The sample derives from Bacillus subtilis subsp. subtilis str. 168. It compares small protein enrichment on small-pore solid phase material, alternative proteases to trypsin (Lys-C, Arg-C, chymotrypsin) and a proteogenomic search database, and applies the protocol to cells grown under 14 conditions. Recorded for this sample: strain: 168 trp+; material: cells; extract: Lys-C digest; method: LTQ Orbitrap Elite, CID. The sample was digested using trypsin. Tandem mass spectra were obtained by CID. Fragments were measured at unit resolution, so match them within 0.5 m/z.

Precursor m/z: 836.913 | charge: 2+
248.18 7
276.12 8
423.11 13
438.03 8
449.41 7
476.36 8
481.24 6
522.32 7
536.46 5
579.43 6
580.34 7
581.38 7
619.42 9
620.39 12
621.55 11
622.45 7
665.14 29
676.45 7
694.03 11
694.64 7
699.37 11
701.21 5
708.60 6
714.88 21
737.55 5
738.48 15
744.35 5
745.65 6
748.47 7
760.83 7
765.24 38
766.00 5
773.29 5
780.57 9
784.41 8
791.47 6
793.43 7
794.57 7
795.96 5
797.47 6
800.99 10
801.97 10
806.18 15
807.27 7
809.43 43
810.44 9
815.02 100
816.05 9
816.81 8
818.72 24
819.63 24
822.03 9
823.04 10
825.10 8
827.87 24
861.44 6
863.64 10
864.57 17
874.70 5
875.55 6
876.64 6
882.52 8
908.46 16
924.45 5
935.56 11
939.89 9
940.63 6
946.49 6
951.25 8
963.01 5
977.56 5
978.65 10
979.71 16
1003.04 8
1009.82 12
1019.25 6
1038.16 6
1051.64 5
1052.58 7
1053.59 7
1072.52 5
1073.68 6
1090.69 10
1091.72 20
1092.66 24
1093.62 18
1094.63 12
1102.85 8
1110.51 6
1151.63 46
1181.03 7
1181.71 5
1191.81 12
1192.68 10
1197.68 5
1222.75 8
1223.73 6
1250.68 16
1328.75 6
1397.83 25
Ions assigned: y_4 (476.36); y_6 +DF (738.48); y_7 +A (809.43); y_8 +V (908.46); y_9 +A (979.71); y_11 +GD (1151.63); y_12 +V (1250.68); y_13^2 +F (699.37); b_3 +[+57.0215]-AFF (423.11); b_4 +V (522.32); b_5 +G (579.43); b_7 +DA (765.24); b_8 +V (864.57); b_9 +A (935.56); b_11 +DF (1197.68); y_7-H2O (791.47); b_6-H2O (676.45); a_2 (248.18); y_13 or b_13 (1397.83); precursor-H2O^2 (827.87); y_7 iso1 (810.44)
Sequence: [+57.0215]-AFFVGDAVADFSLEK
Match confidence: more likely than not, 70%